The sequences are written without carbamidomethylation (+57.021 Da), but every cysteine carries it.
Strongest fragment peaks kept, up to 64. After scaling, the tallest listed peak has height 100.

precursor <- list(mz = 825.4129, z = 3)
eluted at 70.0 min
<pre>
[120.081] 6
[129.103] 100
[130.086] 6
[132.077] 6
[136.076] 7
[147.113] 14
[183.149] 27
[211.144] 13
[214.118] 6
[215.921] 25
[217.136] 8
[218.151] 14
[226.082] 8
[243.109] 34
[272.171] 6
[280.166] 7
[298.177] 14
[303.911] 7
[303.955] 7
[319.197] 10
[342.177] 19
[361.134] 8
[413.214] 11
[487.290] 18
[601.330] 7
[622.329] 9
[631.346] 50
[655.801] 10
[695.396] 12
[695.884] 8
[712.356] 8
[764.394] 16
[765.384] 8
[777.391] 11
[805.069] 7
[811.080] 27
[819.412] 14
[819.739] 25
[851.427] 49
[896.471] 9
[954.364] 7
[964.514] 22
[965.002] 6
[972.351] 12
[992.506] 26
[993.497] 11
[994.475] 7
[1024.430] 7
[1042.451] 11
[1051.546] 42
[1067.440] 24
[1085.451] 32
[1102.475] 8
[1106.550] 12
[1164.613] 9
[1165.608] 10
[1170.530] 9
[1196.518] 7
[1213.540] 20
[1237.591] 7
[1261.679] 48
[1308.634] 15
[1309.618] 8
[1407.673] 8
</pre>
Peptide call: [Carbamyl]-TSEANHDSSLKPLSISYNPATAK (65%)
Measured neutral mass: 2473.217 Da
Fragment assignments: y1 at 147.113, y2 at 218.151, y3 at 319.197, y5 at 487.290, y6 at 601.330, y7 at 764.394, y8 at 851.427, y9 at 964.514, y10 at 1051.546, y11 at 1164.613, y12 at 1261.679, y12²⁺ at 631.346, y13²⁺ at 695.396, y17²⁺ at 896.471, y18²⁺ at 965.002, y22²⁺ at 1165.608, y22³⁺ at 777.391, b3 at 361.134, b9 at 972.351, b10 at 1085.451, b11 at 1213.540, b12²⁺ at 655.801, b13²⁺ at 712.356, b18²⁺ at 994.475, y1-H2O at 129.103, y1-NH3 at 130.086, y12-H2O²⁺ at 622.329, b9-H2O at 954.364, b10-H2O at 1067.440, b11-NH3 at 1196.518, precursor-H2O³⁺ at 819.412, precursor-NH3³⁺ at 819.739, internal-PL-CO at 183.149, internal-PL at 211.144, internal-PLS-H2O at 280.166, internal-PLS at 298.177, Imm-Y at 136.076

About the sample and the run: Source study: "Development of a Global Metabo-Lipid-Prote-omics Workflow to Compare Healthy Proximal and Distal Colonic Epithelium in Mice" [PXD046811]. The sample was prepared from Mus musculus. The sample: genotype: wild type; health: healthy. Peptides were produced with trypsin as the protease. Note that the data were acquired on Q Exactive HF-X with HCD fragmentation.